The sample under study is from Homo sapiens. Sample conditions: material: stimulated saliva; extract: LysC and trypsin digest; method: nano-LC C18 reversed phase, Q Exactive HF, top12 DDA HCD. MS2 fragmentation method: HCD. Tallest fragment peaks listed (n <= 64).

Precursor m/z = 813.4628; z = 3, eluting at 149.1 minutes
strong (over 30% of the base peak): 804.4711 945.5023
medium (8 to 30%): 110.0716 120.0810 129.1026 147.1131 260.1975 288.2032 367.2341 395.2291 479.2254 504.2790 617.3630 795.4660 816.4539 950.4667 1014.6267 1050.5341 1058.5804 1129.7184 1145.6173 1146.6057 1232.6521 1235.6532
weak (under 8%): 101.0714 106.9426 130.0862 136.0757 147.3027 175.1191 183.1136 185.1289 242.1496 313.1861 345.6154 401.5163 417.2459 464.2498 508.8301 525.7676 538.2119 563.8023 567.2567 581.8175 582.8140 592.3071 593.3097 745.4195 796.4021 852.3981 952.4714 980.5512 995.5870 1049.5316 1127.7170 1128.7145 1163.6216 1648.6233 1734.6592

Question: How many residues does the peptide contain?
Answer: The peptide has 22 residues.

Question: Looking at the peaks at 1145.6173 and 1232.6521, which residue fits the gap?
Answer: With a residue mass of 87.0320, serine (S) matches the gap of 87.0348.

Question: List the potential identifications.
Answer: ALQLQQIQGLISSIEAQLSELR, secure, 99%

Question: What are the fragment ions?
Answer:
175.12,y(1)
288.20,y(2)
417.25,y(3)
504.28,y(4)
617.36,y(5)
745.42,y(6)
816.45,y(7)
945.50,y(8)
1058.58,y(9)
1145.62,y(10)
1232.65,y(11)
185.13,b(2)
313.19,b(3)
795.47,b(7)
980.55,b(9)
464.25,y(8)-H2O²⁺
101.07,imm. Q

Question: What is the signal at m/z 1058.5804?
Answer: At m/z 1058.5804: y(9), corresponding to the last 9 residues (IEAQLSELR), charge 1+.

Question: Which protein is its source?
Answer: Keratin, type I cytoskeletal 13 (KRT13, P13646), residues 357 to 378.

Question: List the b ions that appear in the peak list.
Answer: b2, b3, b7 and b9.

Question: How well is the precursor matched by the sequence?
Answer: The error is +5.1 ppm, given a calculated m/z of 813.4586.